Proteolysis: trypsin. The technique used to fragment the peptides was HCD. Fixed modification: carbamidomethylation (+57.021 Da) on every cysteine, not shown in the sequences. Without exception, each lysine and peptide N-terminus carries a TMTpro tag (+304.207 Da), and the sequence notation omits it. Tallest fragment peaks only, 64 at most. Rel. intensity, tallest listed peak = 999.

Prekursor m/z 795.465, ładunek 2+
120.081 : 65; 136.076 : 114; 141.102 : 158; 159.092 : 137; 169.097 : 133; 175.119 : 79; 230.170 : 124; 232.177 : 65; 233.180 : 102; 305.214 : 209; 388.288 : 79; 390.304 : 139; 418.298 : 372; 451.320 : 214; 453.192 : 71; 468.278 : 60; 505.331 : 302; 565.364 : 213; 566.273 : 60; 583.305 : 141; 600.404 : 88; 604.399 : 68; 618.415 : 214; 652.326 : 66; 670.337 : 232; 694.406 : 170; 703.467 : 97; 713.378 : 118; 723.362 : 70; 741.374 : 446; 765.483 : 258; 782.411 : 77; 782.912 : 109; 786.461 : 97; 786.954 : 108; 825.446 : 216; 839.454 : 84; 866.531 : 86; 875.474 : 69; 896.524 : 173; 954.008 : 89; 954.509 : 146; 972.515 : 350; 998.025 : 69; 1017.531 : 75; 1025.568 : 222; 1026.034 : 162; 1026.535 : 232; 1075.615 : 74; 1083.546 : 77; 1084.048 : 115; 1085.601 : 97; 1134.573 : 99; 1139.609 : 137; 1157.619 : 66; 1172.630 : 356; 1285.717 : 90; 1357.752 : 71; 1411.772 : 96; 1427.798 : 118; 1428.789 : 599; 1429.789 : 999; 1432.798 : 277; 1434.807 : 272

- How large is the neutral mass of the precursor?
  1588.915 Da, obtained as 2 × (m/z − 1.00728).

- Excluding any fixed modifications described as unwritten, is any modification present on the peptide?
  No, none to report.

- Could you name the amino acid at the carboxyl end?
  Lysine, written K.

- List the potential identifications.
  LSIFMENK
Probability correct: 99%
Close rivals: none found

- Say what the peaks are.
  451.32 y1+, 565.36 y2+, 694.41 y3+, 825.45 y4+, 972.52 y5+, 1085.60 y6+, 1172.63 y7+, 418.30 b1+, 505.33 b2+, 618.42 b3+, 765.48 b4+, 896.52 b5+, 1025.57 b6+, 1139.61 b7+, 954.51 y5-H2O+, 600.40 b3-H2O+, 390.30 a1+, 786.46 parent-H2O++, 786.95 parent-NH3++, 120.08 imm. F, 305.21 whole tag

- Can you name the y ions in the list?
  y1, y2, y3, y4, y5, y6 and y7.

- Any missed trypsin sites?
  No missed sites.

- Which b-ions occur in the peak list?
  b1, b2, b3, b4, b5, b6 and b7.

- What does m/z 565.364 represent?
  You are looking at y2+ at m/z 565.364, which corresponds to the last 2 residues (NK), charge 1+.